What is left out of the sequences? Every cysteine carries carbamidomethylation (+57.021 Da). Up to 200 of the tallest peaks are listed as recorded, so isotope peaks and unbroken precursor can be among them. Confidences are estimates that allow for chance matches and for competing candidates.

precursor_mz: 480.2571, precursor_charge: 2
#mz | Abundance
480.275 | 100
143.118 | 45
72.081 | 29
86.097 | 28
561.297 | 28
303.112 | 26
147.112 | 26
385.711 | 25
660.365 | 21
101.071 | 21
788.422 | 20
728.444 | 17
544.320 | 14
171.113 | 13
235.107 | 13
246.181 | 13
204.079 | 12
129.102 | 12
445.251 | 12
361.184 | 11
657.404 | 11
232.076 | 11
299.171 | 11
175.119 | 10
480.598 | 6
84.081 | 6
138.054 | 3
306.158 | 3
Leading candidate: CAALVAAGAR
Probability: 99%
Modified residues: only the fixed ones | Formula: C39H70N14O12S | Calculated mass: 958.5018 Da | Intensity explained: 33% | Bond coverage: 5 of 9 | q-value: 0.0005 | Organism: Pseudomonas putida
Assigned peaks: 72.081 [imm V]; 86.097 [imm L/I]; 175.119 [y1]; 204.079 [a2]; 232.076 [b2]; 299.171 [internal VAAG]; 303.112 [b3]; 445.251 [y5]; 544.320 [y6]; 657.404 [y7]; 728.444 [y8]

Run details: The biological material was derived from Pseudomonas putida KT2440. Experimental condition: strain: PaW85 (KT2440 isogenic); material: whole cells; genotype: truA deletion; medium: M9 glucose + casamino acids; time: mid-log phase. Proteolysis: trypsin. Spectrometer: LTQ Orbitrap XL.